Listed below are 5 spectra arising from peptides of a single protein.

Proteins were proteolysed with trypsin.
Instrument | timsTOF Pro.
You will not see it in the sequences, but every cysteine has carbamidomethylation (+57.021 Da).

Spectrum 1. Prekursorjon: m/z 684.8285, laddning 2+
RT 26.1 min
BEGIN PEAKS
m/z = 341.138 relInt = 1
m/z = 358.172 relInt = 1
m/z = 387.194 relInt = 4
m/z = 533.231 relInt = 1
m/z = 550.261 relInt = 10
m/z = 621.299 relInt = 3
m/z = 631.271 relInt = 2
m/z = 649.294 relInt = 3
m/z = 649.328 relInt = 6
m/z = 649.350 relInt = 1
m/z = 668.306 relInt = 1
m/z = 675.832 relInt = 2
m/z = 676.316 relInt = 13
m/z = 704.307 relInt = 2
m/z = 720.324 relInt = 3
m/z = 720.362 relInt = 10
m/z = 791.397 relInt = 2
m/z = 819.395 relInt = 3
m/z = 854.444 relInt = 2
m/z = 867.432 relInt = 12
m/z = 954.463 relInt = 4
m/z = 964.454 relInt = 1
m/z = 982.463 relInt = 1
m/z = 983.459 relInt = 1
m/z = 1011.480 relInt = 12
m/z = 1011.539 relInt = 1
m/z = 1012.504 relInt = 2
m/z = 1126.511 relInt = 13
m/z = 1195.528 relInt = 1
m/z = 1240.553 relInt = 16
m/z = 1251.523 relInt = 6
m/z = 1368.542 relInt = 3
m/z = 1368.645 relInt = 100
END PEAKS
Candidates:
1. KNDGSFAVYPDR | 0.99
Annotation: 358.17 b3, 387.19 y3, 533.23 y4-NH3, 550.26 y4, 621.30 a6, 649.29 b6, 649.33 y5, 675.83 precursor-H2O^2, 676.32 precursor-NH3^2, 720.32 b7, 720.36 y6, 791.40 a8, 819.40 b8, 867.43 y7, 954.46 y8, 964.45 b9-H2O, 982.46 b9, 983.46 b9 M+1, 1011.48 y9, 1126.51 y10, 1240.55 y11, 1368.65 precursor

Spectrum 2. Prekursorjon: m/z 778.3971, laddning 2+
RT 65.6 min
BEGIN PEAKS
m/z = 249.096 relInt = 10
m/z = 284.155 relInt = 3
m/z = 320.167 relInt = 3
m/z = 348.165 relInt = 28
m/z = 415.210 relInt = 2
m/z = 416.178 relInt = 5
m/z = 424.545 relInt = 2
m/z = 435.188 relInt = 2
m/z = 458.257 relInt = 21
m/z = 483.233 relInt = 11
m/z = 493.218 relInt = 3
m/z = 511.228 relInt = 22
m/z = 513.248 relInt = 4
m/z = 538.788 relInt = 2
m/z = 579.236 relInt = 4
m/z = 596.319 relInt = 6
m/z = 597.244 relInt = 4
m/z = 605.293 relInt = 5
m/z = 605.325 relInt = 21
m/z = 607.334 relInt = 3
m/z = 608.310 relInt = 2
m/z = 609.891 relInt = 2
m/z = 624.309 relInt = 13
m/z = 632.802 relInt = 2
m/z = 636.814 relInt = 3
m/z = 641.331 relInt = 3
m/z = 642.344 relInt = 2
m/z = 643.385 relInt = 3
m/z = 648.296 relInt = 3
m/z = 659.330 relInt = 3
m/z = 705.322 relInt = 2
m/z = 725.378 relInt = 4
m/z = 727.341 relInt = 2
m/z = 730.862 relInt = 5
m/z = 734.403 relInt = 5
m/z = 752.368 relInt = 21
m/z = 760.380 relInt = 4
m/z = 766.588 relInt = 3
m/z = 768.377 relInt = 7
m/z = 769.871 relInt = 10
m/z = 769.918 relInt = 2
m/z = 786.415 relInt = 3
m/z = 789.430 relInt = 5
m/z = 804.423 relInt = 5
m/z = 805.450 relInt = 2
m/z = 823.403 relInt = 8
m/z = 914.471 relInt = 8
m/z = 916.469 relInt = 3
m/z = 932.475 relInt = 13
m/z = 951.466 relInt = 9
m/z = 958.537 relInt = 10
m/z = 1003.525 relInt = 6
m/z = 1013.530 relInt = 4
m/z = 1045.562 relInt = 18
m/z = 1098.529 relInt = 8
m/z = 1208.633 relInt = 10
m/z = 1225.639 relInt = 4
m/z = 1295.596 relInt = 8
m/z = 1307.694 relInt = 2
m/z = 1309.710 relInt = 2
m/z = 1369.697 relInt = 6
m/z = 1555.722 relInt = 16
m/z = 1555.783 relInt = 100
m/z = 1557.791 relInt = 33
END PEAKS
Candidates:
1. [Gln->pyro-Glu]-QHVYLQAQFPDVK | 0.99
Annotation: 249.10 b2, 320.17 a3, 348.17 b3, 458.26 y4, 483.23 a4, 493.22 b4-H2O, 511.23 b4, 596.32 a5, 605.33 y5, 624.31 b5, 752.37 b6, 786.42 y7-H2O, 804.42 y7, 823.40 b7, 914.47 y8-H2O, 932.48 y8, 951.47 b8, 1045.56 y9, 1098.53 b9, 1208.63 y10, 1307.69 y11, 1555.78 precursor

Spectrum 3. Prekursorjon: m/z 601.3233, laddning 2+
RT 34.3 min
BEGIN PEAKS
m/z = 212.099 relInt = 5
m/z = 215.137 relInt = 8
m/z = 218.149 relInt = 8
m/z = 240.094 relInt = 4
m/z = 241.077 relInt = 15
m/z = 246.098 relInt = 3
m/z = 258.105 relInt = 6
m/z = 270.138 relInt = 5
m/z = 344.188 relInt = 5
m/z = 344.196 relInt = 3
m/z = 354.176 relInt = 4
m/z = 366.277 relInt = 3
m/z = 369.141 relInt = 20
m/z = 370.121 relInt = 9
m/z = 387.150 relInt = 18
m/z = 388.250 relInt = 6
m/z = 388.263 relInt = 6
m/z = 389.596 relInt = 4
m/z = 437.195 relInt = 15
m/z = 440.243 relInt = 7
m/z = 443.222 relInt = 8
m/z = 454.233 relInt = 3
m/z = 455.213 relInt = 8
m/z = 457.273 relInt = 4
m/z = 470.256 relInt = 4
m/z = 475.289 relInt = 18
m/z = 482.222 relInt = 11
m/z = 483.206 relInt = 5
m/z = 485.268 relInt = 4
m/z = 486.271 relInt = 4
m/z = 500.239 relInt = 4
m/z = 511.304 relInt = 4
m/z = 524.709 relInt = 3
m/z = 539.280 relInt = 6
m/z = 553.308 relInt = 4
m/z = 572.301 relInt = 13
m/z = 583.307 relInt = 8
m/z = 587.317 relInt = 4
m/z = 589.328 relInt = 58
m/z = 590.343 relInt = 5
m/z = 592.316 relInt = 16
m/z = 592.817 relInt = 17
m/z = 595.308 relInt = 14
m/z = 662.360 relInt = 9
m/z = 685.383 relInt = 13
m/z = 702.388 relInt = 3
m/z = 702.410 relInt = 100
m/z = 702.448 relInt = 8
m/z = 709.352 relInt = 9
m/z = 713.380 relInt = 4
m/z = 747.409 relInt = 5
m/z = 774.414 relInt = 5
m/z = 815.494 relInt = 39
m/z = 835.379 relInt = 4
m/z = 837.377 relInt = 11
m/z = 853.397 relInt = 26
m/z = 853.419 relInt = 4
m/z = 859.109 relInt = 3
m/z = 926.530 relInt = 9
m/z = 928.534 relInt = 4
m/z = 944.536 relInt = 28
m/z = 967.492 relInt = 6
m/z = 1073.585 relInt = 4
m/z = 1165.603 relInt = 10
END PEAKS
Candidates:
1. QEEILNSGIAK | 0.99
Annotation: 218.15 y2, 240.09 b2-H2O, 258.11 b2, 369.14 b3-H2O, 370.12 b3-NH3, 387.15 b3, 388.25 y4, 457.27 y5-H2O, 470.26 int EILN, 475.29 y5, 482.22 b4-H2O, 483.21 b4-NH3, 500.24 b4, 572.30 y6-NH3, 589.33 y6, 592.32 precursor-H2O^2, 592.82 precursor-NH3^2, 595.31 b5-H2O, 685.38 y7-NH3, 702.41 y7, 709.35 b6-H2O, 815.49 y8, 853.40 b8-H2O, 926.53 y9-H2O, 944.54 y9, 1073.59 y10

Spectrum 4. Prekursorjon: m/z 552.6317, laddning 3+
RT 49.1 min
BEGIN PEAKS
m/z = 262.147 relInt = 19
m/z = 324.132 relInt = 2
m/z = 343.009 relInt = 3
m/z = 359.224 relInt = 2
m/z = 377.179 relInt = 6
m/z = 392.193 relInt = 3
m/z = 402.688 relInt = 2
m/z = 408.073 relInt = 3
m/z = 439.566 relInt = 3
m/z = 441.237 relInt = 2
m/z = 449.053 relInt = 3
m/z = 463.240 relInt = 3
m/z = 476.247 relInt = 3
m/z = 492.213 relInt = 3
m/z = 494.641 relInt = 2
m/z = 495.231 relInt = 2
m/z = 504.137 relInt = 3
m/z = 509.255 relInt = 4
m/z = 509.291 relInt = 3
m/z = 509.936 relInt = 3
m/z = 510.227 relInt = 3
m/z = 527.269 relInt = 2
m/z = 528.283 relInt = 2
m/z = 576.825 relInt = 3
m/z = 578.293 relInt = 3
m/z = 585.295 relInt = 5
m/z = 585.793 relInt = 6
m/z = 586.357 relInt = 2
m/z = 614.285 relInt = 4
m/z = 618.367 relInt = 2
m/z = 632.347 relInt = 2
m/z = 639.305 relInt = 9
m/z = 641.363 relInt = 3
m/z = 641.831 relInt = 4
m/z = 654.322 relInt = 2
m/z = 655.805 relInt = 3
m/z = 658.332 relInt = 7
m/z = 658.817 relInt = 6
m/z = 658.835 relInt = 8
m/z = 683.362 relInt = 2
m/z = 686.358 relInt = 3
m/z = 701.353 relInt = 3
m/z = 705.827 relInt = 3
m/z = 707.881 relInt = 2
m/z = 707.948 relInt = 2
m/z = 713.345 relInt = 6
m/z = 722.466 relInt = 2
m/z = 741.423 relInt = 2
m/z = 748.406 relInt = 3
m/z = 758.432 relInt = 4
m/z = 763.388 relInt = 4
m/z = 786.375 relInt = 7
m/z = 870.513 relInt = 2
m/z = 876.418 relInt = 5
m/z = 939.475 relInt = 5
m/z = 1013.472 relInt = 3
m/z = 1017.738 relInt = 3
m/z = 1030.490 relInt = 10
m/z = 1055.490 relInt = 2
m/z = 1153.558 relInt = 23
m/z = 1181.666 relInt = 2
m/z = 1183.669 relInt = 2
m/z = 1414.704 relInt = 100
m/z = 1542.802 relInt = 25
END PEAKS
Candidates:
1. LKVERPFFYVDSR | 0.99
Annotation: 262.15 y2, 377.18 y3, 392.19 int PFF, 476.25 y4, 509.29 b8^2, 585.30 y9-NH3^2, 585.79 y9-NH3^2 M+1, 639.31 y5, 654.32 int PFFYV, 658.33 y10^2, 658.84 y10^2 M+1, 763.39 y12-NH3^2, 786.38 y6, 870.51 b7, 1013.47 y8-NH3, 1030.49 y8, 1414.70 y11, 1542.80 y12

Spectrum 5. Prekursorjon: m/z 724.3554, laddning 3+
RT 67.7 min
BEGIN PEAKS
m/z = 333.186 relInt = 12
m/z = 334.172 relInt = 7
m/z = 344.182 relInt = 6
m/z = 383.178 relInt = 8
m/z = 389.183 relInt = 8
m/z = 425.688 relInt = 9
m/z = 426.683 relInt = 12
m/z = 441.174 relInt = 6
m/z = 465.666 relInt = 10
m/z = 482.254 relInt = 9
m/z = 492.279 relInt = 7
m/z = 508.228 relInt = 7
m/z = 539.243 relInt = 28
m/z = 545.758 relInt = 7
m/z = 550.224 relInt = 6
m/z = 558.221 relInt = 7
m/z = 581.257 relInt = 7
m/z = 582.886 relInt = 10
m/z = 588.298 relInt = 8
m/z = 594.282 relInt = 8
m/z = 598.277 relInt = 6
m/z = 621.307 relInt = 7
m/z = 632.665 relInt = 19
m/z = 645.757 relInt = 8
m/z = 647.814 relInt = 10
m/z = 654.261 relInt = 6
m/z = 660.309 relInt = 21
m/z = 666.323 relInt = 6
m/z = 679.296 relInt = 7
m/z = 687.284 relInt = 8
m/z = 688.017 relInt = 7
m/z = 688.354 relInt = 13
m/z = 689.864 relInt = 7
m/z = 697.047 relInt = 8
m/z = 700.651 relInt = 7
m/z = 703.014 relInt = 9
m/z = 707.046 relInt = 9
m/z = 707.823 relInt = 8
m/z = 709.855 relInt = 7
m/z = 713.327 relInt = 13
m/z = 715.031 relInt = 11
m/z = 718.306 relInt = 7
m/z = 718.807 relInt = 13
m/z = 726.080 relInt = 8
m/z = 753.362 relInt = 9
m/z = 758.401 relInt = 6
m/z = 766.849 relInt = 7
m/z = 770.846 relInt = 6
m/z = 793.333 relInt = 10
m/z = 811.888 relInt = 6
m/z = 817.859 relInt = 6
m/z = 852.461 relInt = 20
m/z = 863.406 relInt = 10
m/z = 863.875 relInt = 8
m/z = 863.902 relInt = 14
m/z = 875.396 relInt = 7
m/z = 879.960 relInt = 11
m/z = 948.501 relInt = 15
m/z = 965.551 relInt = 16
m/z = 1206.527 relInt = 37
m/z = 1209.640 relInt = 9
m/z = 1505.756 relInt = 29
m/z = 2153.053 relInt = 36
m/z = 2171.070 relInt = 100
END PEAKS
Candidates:
1. SGMHSGVHGLNEIVSYGLWK | 0.99
Annotation: 333.19 y2, 425.69 b9^2, 539.24 b11^2, 632.67 y17^3, 660.31 b13^2, 689.86 y12^2, 709.86 b14^2, 753.36 b15^2, 758.40 y13^2, 793.33 b8, 852.46 y7, 863.41 b17^2, 863.90 b17^2 M+1, 879.96 y16^2, 948.50 y17^2, 965.55 y8, 1206.53 b12, 2171.07 precursor

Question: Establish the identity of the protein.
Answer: Complement C3-like (LOC116042833, A0A8C9X3F2, Sander lucioperca).